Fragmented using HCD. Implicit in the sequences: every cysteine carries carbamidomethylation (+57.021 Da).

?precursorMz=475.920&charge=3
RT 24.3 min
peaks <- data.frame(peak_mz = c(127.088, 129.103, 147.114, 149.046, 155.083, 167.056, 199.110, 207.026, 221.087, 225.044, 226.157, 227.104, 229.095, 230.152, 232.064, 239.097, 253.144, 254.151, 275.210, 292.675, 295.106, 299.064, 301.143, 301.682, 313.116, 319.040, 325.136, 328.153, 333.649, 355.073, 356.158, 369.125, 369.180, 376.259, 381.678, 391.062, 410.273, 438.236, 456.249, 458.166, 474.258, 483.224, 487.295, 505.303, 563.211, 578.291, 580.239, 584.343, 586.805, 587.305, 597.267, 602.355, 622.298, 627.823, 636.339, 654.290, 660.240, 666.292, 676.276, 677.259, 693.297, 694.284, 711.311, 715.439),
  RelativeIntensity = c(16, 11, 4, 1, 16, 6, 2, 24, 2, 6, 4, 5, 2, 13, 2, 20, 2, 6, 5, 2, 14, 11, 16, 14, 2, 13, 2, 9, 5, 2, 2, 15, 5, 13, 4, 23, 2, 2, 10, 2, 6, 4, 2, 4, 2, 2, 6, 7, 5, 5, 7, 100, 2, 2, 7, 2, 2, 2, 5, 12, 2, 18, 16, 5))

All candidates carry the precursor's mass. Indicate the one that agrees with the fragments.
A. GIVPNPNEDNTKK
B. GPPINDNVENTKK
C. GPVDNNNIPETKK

C, GPVDNNNIPETKK. Looking at matched b and y ions, we get 3 for A, 5 for B and 15 for C.

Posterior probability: 99%
Marked peaks:
y5 602.36
b7-NH3 694.28
a2 127.09
b7 711.31
b2 155.08
y5(2+) 301.68
y3 376.26
internal TK 230.15
y1-H2O 129.10
internal PETK 456.25
internal PET 328.15
y5-H2O 584.34
b6 597.27
y11(2+) 636.34
b3 254.15
b6-NH3 580.24
y2 275.21
y10(2+) M+1 587.31
internal PE 227.10
b4 369.18
y10(2+) 586.81
y6 715.44
a3 226.16
y1 147.11
b5 483.22
y4 505.30
y5-H2O(2+) 292.68
internal NN 229.10
b7-H2O 693.30
internal DNNN 458.17
internal PE-CO 199.11
internal PVDNNN 654.29
y4-H2O 487.30
y10-NH3(2+) 578.29
y11-NH3(2+) 627.82